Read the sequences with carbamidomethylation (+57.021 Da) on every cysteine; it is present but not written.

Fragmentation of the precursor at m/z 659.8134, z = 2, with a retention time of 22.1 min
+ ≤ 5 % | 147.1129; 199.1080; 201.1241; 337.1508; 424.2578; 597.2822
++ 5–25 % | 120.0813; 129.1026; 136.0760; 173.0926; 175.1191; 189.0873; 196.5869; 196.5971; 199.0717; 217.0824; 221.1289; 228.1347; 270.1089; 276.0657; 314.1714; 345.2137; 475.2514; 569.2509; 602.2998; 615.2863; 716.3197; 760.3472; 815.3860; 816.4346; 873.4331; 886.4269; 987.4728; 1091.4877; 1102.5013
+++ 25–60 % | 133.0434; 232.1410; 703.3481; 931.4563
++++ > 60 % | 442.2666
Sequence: GGLCDLTCPPTK [almost certain]
Chemical formula: C54H91N15O19S2
Monoisotopic mass: 1317.6057 Da
Intensity explained: 45%
Cleavages seen: 8 of 11
From protein: Mucin-5B (MUC5B, Q9HC84)
Taxon: Homo sapiens
Residues the ladder does not order: G1-L3, P10-T11
Peak annotations:
* 442.2666 = y4
* 931.4563 = y8
* 703.3481 = y6
* 133.0434 = Imm-C(cam)
* 816.4346 = y7
* 602.2998 = y5
* 228.1347 = b3
* 129.1026 = y1-H2O
* 345.2137 = y3
* 1091.4877 = y9
* 147.1129 = y1
* 424.2578 = y4-H2O

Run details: The sample material stems from Homo sapiens. The sample: material: sputum. The digest was prepared with trypsin. The experiment used Q Exactive HF as its mass spectrometer.